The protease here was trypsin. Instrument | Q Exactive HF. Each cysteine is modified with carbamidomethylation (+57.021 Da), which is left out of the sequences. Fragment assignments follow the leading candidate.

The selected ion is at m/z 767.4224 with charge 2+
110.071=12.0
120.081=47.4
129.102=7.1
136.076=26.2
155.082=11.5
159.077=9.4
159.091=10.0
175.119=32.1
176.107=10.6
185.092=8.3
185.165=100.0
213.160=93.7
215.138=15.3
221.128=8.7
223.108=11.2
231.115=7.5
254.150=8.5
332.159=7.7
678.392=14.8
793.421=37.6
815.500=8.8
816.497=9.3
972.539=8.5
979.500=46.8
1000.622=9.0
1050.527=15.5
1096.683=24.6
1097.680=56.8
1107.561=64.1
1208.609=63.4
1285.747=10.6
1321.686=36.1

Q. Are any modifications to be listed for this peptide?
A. None to report.

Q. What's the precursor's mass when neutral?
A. From (m/z − 1.00728) × 2 we get 1532.830 Da.

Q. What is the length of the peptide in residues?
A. The peptide is 14 residues long.

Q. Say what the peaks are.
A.
* 120.081 = imm. F
* 159.077 = int TG
* 159.091 = imm. W
* 175.119 = y1
* 185.165 = a2
* 213.160 = b2
* 215.138 = int LT
* 678.392 = y6
* 793.421 = y7
* 979.500 = y8
* 1050.527 = y9
* 1107.561 = y10
* 1208.609 = y11
* 1321.686 = y12

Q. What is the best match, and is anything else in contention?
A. VILTGAWDTAALFR 99%

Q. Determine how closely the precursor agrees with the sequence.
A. The theoretical value, m/z 767.4248, yields a relative error of -3.2 ppm.

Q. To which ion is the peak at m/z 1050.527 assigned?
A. m/z 1050.527 is assigned as y9, that is, the last 9 residues (AWDTAALFR), charge 1+.